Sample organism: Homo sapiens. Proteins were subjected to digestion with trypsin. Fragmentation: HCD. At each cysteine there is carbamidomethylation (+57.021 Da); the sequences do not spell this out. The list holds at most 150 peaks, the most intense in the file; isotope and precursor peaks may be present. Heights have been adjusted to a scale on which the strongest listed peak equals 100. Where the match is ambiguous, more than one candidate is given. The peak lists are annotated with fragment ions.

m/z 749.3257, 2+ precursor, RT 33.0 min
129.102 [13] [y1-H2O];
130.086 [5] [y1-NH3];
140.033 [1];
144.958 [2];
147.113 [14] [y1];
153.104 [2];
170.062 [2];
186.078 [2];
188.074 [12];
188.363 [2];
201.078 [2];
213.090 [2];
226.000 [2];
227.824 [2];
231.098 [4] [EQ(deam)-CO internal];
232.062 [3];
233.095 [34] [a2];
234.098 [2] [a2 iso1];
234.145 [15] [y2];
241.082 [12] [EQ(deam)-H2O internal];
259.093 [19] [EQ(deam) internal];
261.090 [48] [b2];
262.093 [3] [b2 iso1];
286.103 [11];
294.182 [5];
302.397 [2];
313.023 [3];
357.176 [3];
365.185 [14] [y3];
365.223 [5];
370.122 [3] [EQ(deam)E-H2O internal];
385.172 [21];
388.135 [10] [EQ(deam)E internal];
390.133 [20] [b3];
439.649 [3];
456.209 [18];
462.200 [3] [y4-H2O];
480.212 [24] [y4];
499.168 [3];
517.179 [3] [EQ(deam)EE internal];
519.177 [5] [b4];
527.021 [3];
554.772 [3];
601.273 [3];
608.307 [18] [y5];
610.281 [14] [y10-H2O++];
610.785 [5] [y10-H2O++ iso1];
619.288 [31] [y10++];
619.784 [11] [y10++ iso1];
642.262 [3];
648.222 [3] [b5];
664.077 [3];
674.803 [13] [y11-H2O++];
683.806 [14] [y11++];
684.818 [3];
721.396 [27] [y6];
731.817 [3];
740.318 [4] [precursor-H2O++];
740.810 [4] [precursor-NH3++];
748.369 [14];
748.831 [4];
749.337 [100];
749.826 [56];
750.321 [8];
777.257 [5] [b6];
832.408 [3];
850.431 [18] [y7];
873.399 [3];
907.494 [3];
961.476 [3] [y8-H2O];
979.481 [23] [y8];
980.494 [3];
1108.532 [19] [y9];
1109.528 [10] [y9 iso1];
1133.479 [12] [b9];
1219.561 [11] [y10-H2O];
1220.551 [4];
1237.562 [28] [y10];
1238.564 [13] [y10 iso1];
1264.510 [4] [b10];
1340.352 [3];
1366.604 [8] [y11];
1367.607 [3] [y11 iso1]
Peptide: MEQ(deam)EEELKDMSK [confident, 99%]
PTMs: deamidation on Q3 | Formula: C60H100N14O26S2 | Calculated monoisotopic mass: 1496.6375 Da | Precursor mass error: -0.4 ppm | Intensity explained: 63% | Backbone bonds with an ion: 11 of 11 | Measured neutral mass: 1496.637 Da